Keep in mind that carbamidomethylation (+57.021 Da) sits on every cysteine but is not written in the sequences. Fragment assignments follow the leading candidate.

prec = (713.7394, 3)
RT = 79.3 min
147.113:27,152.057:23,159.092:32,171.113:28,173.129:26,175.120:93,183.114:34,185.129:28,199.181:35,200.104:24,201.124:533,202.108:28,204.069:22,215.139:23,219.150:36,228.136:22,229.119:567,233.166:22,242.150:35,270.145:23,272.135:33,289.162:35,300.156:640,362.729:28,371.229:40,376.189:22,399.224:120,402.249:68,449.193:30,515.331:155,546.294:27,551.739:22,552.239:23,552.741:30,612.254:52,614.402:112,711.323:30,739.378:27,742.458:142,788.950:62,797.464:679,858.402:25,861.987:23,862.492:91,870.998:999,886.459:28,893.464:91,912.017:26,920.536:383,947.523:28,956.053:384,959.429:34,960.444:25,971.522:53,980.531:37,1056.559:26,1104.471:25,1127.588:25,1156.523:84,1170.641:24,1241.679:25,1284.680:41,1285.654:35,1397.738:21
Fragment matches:
* 870.998 = y16^2+
* 797.464 = y15^2+
* 300.156 = b3
* 229.119 = b2
* 201.124 = a2
* 956.053 = y18^2+
* 920.536 = y17^2+
* 515.331 = y4
* 742.458 = y6
* 399.224 = b4
* 614.402 = y5
* 175.120 = y1
* 862.492 = y16-NH3^2+
* 402.249 = y3
* 788.950 = y15-NH3^2+
* 1284.680 = b13
* 371.229 = a4
* 242.150 = int. IQ
* 289.162 = y2
* 272.135 = y2-NH3
* 171.113 = int. AV
* 185.129 = int. LA
* 546.294 = b5
* 912.017 = y17-NH3^2+
* 861.987 = y16-H2O^2+
* 228.136 = int. NI
Shortlist:
- DLAVFPVRASGGNIQVLINR | 99%
Modifications: none; Precursor error: +0.2 ppm; Explained intensity: 82%; Source protein: Ferredoxin component (Esi_0059_0038, D8LQ48); Species: Ectocarpus siliculosus; Measured neutral mass: 2138.196 Da

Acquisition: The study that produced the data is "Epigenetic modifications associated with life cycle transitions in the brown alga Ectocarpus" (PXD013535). Source organism: Ectocarpus siliculosus. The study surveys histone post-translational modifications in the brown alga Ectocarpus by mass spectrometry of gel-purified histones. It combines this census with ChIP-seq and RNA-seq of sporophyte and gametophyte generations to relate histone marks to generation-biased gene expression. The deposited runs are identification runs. Sample details: strain: Ec32; material: histones from isolated nuclei; extract: acid-extracted histones, SDS-PAGE gel band, protease digest. Protease: trypsin. The mass spectrometer used was Q Exactive HF-X, with HCD as the fragmentation method.